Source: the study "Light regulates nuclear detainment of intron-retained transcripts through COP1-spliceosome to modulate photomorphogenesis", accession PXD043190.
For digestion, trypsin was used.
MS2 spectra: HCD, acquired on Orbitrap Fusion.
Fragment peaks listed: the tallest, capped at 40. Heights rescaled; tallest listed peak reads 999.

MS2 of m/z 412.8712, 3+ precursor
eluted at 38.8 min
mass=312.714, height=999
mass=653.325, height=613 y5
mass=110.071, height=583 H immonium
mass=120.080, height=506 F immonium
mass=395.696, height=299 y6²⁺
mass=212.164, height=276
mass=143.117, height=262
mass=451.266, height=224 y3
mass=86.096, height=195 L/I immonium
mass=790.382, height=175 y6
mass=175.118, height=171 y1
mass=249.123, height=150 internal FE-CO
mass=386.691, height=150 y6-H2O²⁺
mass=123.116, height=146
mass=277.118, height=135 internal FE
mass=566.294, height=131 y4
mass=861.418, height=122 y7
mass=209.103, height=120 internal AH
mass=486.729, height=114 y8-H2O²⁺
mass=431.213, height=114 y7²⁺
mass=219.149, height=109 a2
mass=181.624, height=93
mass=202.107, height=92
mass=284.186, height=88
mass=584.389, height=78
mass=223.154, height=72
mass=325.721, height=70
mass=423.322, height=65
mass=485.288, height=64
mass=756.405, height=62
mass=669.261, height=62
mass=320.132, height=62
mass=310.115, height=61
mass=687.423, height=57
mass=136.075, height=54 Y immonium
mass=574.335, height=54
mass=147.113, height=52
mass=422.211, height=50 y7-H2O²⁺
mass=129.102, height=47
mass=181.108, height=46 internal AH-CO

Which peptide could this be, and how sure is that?
VFEAHSDYIR (99%)